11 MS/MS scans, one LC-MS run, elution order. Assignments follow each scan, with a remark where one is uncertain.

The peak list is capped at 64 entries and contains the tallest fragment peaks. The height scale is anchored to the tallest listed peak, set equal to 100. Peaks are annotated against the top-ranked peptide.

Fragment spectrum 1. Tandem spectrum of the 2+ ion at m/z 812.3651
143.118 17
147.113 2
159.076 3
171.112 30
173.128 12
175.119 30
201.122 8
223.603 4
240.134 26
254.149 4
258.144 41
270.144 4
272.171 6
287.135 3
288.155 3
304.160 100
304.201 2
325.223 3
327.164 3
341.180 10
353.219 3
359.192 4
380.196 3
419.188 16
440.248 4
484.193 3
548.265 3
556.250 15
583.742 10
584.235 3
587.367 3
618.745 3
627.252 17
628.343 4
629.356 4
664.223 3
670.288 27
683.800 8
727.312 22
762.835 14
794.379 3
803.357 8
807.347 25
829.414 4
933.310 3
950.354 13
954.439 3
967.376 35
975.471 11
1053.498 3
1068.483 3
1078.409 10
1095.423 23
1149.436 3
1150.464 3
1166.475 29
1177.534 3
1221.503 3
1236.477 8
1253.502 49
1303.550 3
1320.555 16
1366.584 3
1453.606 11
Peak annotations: 143.12: a2, 159.08: internal AS, 171.11: b2, 173.13: internal SL-CO, 175.12: y1, 201.12: internal SL, 240.13: b3-H2O, 258.14: b3, 270.14: internal SLS-H2O, 287.14: y2-NH3, 288.16: internal SLS, 304.16: y2, 353.22: b4-H2O, 359.19: internal ASLS, 419.19: y3, 440.25: b5-H2O, 484.19: y7++, 556.25: y4, 583.74: y9++, 618.75: y10-NH3++, 627.25: y10++, 670.29: y5, 683.80: y11++, 727.31: y12++, 762.84: y13++, 803.36: precursor-H2O++, 807.35: y6, 950.35: y7-NH3, 954.44: b9, 967.38: y7, 1068.48: b10, 1078.41: y8-NH3, 1095.42: y8, 1149.44: y9-NH3, 1166.48: y9, 1236.48: y10-NH3, 1253.50: y10, 1303.55: b12-NH3, 1320.56: b12, 1366.58: y11, 1453.61: y12
Candidates:
* VASLSAQC[Carbamidomethyl]HNHDER - very high
Formula: C64H102N24O24S; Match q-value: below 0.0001

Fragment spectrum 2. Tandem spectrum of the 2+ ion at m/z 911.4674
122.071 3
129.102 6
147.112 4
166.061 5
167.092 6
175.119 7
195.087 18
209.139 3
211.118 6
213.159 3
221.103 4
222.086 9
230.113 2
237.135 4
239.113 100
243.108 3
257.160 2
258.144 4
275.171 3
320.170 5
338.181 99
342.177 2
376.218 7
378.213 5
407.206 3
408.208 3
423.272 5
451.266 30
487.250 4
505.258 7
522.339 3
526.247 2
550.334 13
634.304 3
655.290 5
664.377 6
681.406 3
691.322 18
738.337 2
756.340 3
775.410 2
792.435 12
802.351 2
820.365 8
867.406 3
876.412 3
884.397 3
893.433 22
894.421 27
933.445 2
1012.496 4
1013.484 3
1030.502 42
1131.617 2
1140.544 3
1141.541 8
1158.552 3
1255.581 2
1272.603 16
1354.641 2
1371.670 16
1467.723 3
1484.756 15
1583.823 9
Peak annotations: 129.10: y1-H2O, 147.11: y1, 209.14: internal HV-CO, 211.12: a2, 213.16: internal VI, 221.10: b2-H2O, 230.11: internal TQ, 237.14: internal HV, 239.11: b2, 243.11: internal NQ, 257.16: y2-H2O, 258.14: y2-NH3, 275.17: y2, 320.17: b3-H2O, 338.18: b3, 342.18: internal VNQ, 376.22: y3, 423.27: a4, 451.27: b4, 487.25: y4-H2O, 505.26: y4, 522.34: a5, 526.25: internal PLEGE, 550.33: b5, 634.30: y5, 655.29: internal PLEGEE, 664.38: b6, 691.32: y6, 775.41: b7-NH3, 792.44: b7, 802.35: y7-H2O, 820.37: y7, 933.45: y8, 1012.50: y9-H2O, 1013.48: y9-NH3, 1030.50: y9, 1131.62: b10, 1140.54: y10-H2O, 1141.54: y10-NH3, 1158.55: y10, 1255.58: y11-NH3, 1272.60: y11, 1354.64: y12-NH3, 1371.67: y12, 1467.72: y13-NH3, 1484.76: y13, 1583.82: y14
Candidates:
* THVIVNQPLEGEETQK - very high
Formula: C78H128N22O28; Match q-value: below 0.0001

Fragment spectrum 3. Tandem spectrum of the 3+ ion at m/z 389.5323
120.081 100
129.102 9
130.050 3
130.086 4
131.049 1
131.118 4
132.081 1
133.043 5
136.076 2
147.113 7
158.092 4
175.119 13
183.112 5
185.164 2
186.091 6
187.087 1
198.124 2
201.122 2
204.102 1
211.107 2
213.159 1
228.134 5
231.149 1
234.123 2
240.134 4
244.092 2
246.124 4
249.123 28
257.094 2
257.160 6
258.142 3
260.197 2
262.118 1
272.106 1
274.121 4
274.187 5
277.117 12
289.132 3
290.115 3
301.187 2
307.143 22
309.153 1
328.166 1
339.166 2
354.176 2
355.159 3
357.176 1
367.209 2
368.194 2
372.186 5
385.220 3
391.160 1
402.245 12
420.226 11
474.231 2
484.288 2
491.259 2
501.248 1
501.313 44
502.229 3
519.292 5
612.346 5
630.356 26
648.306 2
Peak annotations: 120.08: immonium F, 129.10: y1-H2O, 130.09: y1-NH3, 133.04: immonium C(cam), 147.11: y1, 185.16: internal VL-CO, 213.16: internal VL, 234.12: internal NF-CO, 240.13: b2-H2O, 244.09: internal EN, 246.12: internal LC[Carbamidomethyl]-CO, 249.12: internal FE-CO, 258.14: b2, 262.12: internal NF, 274.12: internal LC[Carbamidomethyl], 277.12: internal FE, 289.13: y2-H2O, 290.12: y2-NH3, 307.14: y2, 354.18: b3-H2O, 355.16: b3-NH3, 372.19: b3, 391.16: internal ENF, 420.23: y3, 501.25: b4-H2O, 502.23: b4-NH3, 519.29: y4
Candidates:
* KENFEVLC[Carbamidomethyl]K - very high
Formula: C51H83N13O16S; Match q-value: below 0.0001

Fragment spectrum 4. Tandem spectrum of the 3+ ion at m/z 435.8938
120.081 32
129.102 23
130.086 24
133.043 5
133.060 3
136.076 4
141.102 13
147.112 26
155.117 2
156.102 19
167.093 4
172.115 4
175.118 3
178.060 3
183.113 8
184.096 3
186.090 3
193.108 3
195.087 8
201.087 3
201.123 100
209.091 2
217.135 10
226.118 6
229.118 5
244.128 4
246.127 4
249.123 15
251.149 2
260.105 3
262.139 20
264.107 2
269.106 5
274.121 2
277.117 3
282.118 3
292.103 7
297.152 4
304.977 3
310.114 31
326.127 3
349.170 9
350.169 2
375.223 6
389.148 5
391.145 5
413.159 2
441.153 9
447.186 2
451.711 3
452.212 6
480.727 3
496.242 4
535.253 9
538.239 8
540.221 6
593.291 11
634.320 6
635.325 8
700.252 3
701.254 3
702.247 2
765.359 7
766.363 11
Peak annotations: 129.10: y1-H2O, 130.09: y1-NH3, 147.11: y1, 217.14: a2, 244.13: y4-NH3++, 447.19: b4
Candidates:
* MLSDLNKDLEK - low
Apparently also in the isolation window: DIDGHMVC[Carbamidomethyl]LDK, 3+, precursor 434.86. Ions: 229.12: b2, 262.14: y2, 375.22: y3, 535.25: y4, 634.32: y5, 765.36: y6

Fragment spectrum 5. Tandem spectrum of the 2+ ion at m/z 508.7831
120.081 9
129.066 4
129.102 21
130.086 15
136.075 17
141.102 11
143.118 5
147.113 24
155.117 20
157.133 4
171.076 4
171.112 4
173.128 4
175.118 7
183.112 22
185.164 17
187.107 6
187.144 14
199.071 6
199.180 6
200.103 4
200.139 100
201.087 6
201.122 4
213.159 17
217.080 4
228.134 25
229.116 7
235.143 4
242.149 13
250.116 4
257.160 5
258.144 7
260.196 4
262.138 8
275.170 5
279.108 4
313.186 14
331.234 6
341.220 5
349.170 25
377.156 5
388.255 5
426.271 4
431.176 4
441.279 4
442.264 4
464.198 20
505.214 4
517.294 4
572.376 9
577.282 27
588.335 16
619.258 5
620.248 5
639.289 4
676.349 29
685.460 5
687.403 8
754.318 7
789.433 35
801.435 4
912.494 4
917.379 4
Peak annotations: 129.10: y1-H2O, 130.09: y1-NH3, 147.11: y1, 185.16: internal IV-CO, 200.14: a2, 201.12: internal LD-CO, 213.16: internal IV, 228.13: b2, 229.12: internal LD, 262.14: y2, 341.22: b3, 349.17: y3, 431.18: internal LDSD, 464.20: y4, 577.28: y5, 676.35: y6, 789.43: y7
Candidates:
* NIIVLDSDK - very high
Formula: C44H77N11O16; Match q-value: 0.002

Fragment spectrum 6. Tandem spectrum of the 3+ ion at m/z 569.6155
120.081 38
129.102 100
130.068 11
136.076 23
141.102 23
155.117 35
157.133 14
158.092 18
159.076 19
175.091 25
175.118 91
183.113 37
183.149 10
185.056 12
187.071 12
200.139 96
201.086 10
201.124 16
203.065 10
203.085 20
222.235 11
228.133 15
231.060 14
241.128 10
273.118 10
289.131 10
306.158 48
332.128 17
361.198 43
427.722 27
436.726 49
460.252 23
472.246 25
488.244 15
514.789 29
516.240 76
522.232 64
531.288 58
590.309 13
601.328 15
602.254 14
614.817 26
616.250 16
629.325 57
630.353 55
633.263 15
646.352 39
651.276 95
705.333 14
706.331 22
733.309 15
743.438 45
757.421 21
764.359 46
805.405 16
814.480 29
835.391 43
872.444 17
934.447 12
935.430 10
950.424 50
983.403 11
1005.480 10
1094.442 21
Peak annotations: 158.09: y1-NH3, 159.08: internal DA-CO, 175.12: y1, 187.07: internal DA, 241.13: b2-NH3, 289.13: y2-NH3, 306.16: y2, 427.72: b7-H2O++, 436.73: b7++, 472.25: b8++, 488.24: a4, 516.24: b4, 522.23: y4, 601.33: a5, 629.33: b5, 633.26: y5-H2O, 651.28: y5, 757.42: b6, 764.36: y6, 835.39: y7, 872.44: b7, 950.42: y8
Candidates:
* TREELKDALESEMR - very high
Formula: C69H119N21O27S; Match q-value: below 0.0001

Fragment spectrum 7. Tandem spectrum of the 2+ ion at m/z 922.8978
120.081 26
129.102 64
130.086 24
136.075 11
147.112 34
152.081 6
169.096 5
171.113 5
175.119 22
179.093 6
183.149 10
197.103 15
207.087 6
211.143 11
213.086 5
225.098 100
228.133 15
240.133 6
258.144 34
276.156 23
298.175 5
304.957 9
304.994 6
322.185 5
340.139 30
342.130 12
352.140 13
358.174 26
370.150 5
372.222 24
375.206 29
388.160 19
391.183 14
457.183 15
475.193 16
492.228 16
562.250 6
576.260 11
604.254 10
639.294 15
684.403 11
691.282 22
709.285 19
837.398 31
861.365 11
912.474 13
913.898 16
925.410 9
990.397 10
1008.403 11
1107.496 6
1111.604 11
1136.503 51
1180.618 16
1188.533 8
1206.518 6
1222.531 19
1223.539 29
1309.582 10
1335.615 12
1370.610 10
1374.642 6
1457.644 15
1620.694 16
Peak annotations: 120.08: immonium F, 129.10: y1-H2O, 130.09: y1-NH3, 136.08: immonium Y, 147.11: y1, 197.10: a2, 207.09: b2-H2O, 213.09: internal PD, 225.10: b2, 258.14: y2-H2O, 276.16: y2, 370.15: b3-H2O, 388.16: b3, 391.18: y3, 457.18: b4-H2O, 475.19: b4, 492.23: y4, 562.25: internal PTFTD, 604.25: b5-H2O, 639.29: y5, 691.28: b6-H2O, 709.29: b6, 837.40: y7, 913.90: precursor-H2O++, 990.40: b9-H2O, 1008.40: b9, 1136.50: y10, 1206.52: b11, 1223.54: y11, 1370.61: y12, 1457.64: y13, 1620.69: y14
Candidates:
* HSYSFSPDSPTFTDEK - very high
Formula: C82H113N19O30; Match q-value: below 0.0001

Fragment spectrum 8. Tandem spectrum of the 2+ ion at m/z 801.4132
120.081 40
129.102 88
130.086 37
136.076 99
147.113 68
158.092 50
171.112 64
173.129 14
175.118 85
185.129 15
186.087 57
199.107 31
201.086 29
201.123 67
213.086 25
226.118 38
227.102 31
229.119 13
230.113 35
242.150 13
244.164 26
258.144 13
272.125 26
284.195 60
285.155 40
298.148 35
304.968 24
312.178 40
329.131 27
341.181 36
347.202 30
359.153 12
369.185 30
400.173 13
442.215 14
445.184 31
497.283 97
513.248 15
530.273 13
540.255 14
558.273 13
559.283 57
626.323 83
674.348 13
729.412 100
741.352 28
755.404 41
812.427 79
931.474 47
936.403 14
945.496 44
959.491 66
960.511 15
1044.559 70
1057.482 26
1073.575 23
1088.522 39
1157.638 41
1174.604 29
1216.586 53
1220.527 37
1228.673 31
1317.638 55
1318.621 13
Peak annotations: 129.10: y1-H2O, 130.09: y1-NH3, 147.11: y1, 258.14: y2-H2O, 445.18: b6, 530.27: a7, 540.26: b7-H2O, 558.27: b7, 729.41: y6, 931.47: y8, 1044.56: y9, 1157.64: y10, 1228.67: y11
Candidates:
* GGMGAALLSDPDKIEK - high
Formula: C68H116N18O24S; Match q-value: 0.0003
Apparently also in the isolation window: NAVTQEFGPVPDTAR, 2+, precursor 801.40. Ions: 175.12: y1, 186.09: b2, 285.16: b3, 347.20: y3, 559.28: y5, 755.40: y7, 812.43: y8, 959.49: y9, 1216.59: y11, 1317.64: y12

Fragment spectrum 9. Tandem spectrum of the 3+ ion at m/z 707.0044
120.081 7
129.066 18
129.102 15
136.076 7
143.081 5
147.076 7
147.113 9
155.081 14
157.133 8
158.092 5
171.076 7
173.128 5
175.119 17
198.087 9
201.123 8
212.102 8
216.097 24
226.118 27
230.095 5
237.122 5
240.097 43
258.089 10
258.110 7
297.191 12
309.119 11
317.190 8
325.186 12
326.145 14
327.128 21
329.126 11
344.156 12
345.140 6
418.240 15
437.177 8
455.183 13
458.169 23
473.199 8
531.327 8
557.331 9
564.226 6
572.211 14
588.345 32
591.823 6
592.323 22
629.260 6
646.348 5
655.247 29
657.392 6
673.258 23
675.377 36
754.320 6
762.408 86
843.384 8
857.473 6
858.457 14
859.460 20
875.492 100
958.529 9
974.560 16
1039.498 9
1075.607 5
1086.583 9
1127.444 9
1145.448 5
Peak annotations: 143.08: internal AA, 158.09: y1-NH3, 173.13: internal TV-CO, 175.12: y1, 198.09: internal QS-H2O, 201.12: internal TV, 216.10: internal QS, 226.12: internal QP, 230.10: internal PC[Carbamidomethyl]-CO, 240.10: b2-H2O, 258.09: internal PC[Carbamidomethyl], 258.11: b2, 317.19: y3, 326.15: internal QSQ-H2O, 327.13: b3-H2O, 329.13: internal PC[Carbamidomethyl]A, 344.16: internal QSQ, 345.14: b3, 418.24: y4, 455.18: b4-H2O, 458.17: internal PC[Carbamidomethyl]AE, 473.20: b4, 531.33: y5, 572.21: internal PC[Carbamidomethyl]AEN, 588.35: y6, 673.26: internal PC[Carbamidomethyl]AENT, 675.38: y7, 762.41: y8, 858.46: y9-NH3, 875.49: y9, 974.56: y10, 1075.61: y11, 1127.44: b10-H2O, 1145.45: b10
Candidates:
* EQSQPC[Carbamidomethyl]AENTVLSSGLTAAR - very high
Formula: C85H143N27O34S; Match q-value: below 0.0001

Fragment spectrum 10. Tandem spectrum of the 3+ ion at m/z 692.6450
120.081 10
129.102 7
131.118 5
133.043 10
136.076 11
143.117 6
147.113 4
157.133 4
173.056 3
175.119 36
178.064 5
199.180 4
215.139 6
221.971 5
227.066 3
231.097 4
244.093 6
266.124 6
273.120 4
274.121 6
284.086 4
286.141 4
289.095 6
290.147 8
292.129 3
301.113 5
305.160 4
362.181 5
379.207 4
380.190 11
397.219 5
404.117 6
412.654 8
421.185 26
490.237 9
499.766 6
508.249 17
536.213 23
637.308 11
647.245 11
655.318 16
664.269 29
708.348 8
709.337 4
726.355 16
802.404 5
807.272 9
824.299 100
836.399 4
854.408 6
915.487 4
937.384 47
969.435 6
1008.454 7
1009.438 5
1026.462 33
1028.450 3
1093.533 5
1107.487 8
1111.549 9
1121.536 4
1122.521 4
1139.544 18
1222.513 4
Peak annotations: 120.08: immonium F, 133.04: immonium C(cam), 173.06: internal DG, 175.12: y1, 215.14: a2, 244.09: internal QD, 266.12: internal HQ, 273.12: y2-NH3, 274.12: internal IC[Carbamidomethyl], 286.14: internal DGL, 289.10: internal C[Carbamidomethyl]Q, 290.15: y2, 301.11: internal QDG, 362.18: b3-H2O, 379.21: internal LHQ, 380.19: b3, 412.65: y6++, 421.19: y3, 490.24: b4-H2O, 508.25: b4, 536.21: y4, 637.31: b5-H2O, 647.25: y5-NH3, 655.32: b5, 664.27: y5, 708.35: b6-H2O, 726.36: b6, 807.27: y6-NH3, 824.30: y6, 836.40: b7-H2O, 854.41: b7, 937.38: y7, 969.44: b8, 1008.45: b9-H2O, 1009.44: b9-NH3, 1026.46: b9, 1107.49: y9, 1111.55: a10, 1121.54: b10-H2O, 1122.52: b10-NH3, 1139.54: b10, 1222.51: y10
Candidates:
* ELHQFAQDGLIC[Carbamidomethyl]QDMDR - very high
Formula: C86H134N26O30S2; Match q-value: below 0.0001

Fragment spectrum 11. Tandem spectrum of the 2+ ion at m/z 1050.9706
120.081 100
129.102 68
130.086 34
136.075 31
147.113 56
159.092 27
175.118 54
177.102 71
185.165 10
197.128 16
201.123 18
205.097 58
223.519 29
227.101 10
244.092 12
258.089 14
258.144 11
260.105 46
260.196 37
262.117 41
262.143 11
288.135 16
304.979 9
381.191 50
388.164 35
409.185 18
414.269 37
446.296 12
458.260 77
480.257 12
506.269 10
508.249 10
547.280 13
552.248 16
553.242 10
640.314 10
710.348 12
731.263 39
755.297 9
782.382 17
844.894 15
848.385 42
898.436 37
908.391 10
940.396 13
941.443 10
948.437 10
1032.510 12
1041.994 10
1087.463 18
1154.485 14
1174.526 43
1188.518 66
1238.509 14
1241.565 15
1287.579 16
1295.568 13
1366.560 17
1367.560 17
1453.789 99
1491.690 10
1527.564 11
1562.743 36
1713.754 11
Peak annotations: 129.10: y1-H2O, 130.09: y1-NH3, 136.08: immonium Y, 147.11: y1, 260.11: b2, 260.20: y2, 388.16: b3, 446.30: y4, 848.39: y14-H2O++, 898.44: y7, 1241.57: y10
Candidates:
* MQQLNNMDEVC[Carbamidomethyl]YESVLK - high
Formula: C87H141N23O31S3; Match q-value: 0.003

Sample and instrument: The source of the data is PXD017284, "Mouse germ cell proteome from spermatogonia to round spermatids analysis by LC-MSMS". This sample is of Mus musculus origin. The sample: material: male germ cells; time: round spermatids; fraction: fraction 1. Proteins were subjected to digestion with trypsin. The mass spectrometer used was Q Exactive HF, with HCD as the fragmentation method.